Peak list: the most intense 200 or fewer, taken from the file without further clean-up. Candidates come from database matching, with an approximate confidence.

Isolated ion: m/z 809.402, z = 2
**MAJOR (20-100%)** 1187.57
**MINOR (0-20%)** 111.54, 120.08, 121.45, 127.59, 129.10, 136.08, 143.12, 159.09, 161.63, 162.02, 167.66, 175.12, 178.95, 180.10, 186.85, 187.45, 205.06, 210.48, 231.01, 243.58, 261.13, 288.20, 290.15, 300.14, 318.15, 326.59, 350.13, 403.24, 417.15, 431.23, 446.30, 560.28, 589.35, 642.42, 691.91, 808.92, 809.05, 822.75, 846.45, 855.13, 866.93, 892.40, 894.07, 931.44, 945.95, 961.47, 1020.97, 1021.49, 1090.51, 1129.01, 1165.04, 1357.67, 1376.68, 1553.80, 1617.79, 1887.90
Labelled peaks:
175.12  y1
205.06  int. M[+15.9949]G
261.13  b2
288.20  y2
290.15  a3
300.14  b3-H2O
318.15  b3
403.24  a4
431.23  b4
589.35  y5
846.45  y7
961.47  y8
1090.51  y9
1187.57  y10
1357.67  y12
1617.79  precursor
Best match: IM[+15.9949]GIPEDEQMGLLR
Posterior probability: 90%
Modifications: oxidation on M2
Formula: C68H116N18O23S2
Theoretical neutral mass: 1616.7902 Da
Bonds covered: 9 of 13
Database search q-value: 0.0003
From protein: Myosin-9 (Myh9, Q8VDD5)
Residues: 328-341
Species: Mus musculus
Observed mass: 1616.789 Da
Order taken from the database: I1-M2, E8-Q9, M10-L12

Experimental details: The sample is from Mus musculus. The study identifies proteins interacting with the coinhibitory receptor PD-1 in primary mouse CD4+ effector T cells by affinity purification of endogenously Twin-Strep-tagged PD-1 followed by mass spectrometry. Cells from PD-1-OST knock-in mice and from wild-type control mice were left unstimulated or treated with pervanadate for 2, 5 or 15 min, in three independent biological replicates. Cleaved with trypsin. What were the spectra measured on? Orbitrap Fusion Lumos. Peaks come from MaxQuant's processed lists, in which most multiply charged fragments are given as 1+.